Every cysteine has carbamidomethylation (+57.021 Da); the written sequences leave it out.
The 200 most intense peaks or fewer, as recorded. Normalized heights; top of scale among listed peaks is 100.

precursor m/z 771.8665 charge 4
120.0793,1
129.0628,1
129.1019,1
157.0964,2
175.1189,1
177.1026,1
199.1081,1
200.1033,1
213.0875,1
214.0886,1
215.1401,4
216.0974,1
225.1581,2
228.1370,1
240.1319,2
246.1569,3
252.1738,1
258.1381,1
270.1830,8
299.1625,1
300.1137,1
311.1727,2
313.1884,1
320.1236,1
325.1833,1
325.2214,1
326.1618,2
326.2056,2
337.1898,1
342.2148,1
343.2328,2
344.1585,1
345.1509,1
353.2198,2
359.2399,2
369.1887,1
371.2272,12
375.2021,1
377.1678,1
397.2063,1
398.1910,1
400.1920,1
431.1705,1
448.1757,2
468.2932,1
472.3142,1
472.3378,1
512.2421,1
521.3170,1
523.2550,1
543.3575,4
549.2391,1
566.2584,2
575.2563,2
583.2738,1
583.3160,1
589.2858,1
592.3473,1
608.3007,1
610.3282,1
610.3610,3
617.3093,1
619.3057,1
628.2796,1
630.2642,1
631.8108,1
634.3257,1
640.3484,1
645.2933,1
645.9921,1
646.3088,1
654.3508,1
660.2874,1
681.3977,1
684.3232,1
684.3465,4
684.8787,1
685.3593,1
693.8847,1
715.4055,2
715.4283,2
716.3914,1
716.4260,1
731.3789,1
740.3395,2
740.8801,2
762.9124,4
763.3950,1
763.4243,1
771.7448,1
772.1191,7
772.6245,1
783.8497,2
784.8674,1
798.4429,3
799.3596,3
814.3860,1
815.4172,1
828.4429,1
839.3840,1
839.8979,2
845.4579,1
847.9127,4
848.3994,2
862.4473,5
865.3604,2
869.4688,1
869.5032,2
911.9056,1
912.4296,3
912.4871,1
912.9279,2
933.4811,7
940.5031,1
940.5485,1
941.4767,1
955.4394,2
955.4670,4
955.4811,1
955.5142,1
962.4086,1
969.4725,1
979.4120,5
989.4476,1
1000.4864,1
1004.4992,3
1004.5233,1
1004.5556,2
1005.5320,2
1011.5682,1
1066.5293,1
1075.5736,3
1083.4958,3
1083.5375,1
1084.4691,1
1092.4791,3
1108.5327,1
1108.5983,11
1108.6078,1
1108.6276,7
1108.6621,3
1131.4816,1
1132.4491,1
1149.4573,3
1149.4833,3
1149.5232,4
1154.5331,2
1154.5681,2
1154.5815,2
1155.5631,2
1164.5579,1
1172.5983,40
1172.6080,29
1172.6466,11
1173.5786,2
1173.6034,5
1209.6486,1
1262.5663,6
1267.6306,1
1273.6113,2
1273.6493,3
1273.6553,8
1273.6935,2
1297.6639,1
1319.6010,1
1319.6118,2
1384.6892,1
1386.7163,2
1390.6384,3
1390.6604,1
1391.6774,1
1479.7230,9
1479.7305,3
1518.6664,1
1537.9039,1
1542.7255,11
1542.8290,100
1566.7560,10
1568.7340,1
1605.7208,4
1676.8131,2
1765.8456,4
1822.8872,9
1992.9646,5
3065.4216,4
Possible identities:
#1 GFDGATCGVNIGIGAQSPDIAQGVDTAHEAR (99%)
Modified residues: only the fixed ones | Chemical formula: C128H202N40O47S | Theoretical neutral mass: 3083.4367 Da | Mass error: +0.1 ppm | Intensity explained: 22% | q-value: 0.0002 | Observed mass: 3083.437 Da | Stretches of unproven order: G1-D3, G4-A5, C7-V9, P18-D19, G23-V24, T26-H28
Identified fragments:
* 175.1189 = y1
* 246.1569 = y2
* 375.2021 = y3
* 684.3465 = y6
* 799.3596 = y7
* 400.1920 = y7++
* 955.4670 = y9
* 1083.5375 = y10
* 1154.5681 = y11
* 1267.6306 = y12
* 634.3257 = y12++
* 1479.7230 = y14
* 1566.7560 = y15
* 847.9127 = y16++
* 1765.8456 = y17
* 589.2858 = y17+++
* 1822.8872 = y18
* 608.3007 = y18+++
* 645.9921 = y19+++
* 1992.9646 = y20
* 320.1236 = b3
* 448.1757 = b5
* 549.2391 = b6
* 865.3604 = b9
* 979.4120 = b10
* 1092.4791 = b11
* 1149.4833 = b12
* 1262.5663 = b13
* 1319.6118 = b14
* 1390.6384 = b15
* 1605.7208 = b17
* 566.2584 = y5-NH3
* 1676.8131 = y16-H2O
* 839.3840 = y16-NH3++
* 1131.4816 = b12-H2O
* 177.1026 = a2
* 1542.7255 = precursor++
* 228.1370 = internal GIG
* 313.1884 = internal IAQ
* 344.1585 = internal GAQS
* 397.2063 = internal PDIA
* 431.1705 = internal CGVN
* 120.0793 = immonium F
* 1155.5631 = y11 iso1
Probably mixed in: GVLTPAAAM[+15.9949]GDALLAR (2+, m/z 771.92): b2 157.0964, b3 270.1830, y3 359.2399, b4 371.2272, b7 610.3610, b8 681.3977, y8 862.4473, y9 933.4811, b11 1000.4864, y10 1004.5233, y12 1172.6080, y13 1273.6553

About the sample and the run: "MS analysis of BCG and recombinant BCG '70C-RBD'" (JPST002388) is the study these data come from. The sample: organism: Mycobacterium bovis BCG; medium: Sauton medium; extract: SDS-PAGE gel band, in-gel trypsin digest. Enzyme used for proteolysis: trypsin. Acquired on TripleTOF 5600.